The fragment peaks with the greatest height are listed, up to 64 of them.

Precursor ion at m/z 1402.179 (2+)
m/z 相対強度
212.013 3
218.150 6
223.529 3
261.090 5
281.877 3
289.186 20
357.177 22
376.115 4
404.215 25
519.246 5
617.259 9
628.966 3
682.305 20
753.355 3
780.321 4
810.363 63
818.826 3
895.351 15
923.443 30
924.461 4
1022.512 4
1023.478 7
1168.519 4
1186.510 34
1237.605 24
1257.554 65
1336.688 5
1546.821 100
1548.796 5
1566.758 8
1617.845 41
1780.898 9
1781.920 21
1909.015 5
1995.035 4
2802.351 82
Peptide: LQDMEYDKYAPLVSQVIGAYDDAAK
Certainty: secure
Formula: C125H191N29O42S; Bond coverage: 18 of 24; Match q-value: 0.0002; Protein match: Uncharacterized protein (NVIE_012190, A0A060HQL6); Protein's organism: Nitrososphaera viennensis; Measured neutral mass: 2802.343 Da; Order taken from the database: L1-D3, M4-E5, P11-L12, S14-Q15, A24-K25
Annotated peaks: 218.150 y_2 | 289.186 y_3 | 404.215 y_4 | 519.246 y_5 | 682.305 y_6 | 753.355 y_7 | 810.363 y_8 | 923.443 y_9 | 1022.512 y_10 | 1237.605 y_12 | 1336.688 y_13 | 1546.821 y_15 | 1617.845 y_16 | 1780.898 y_17 | 1909.015 y_18 | 357.177 b_3 | 617.259 b_5 | 780.321 b_6 | 895.351 b_7 | 1186.510 b_9 | 1257.554 b_10 | 1566.758 b_13 | 1168.519 b_9-H2O | 261.090 int ME | 376.115 int DME

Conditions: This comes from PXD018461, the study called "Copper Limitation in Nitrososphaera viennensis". The sample under study is from Nitrososphaera viennensis EN76. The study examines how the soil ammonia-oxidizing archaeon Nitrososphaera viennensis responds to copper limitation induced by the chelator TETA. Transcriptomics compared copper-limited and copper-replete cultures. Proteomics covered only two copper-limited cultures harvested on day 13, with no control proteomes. Proteins were digested with trypsin. Acquired on Q Exactive Plus. Fragment peaks have been charge-reduced to 1+ wherever their charge could be determined.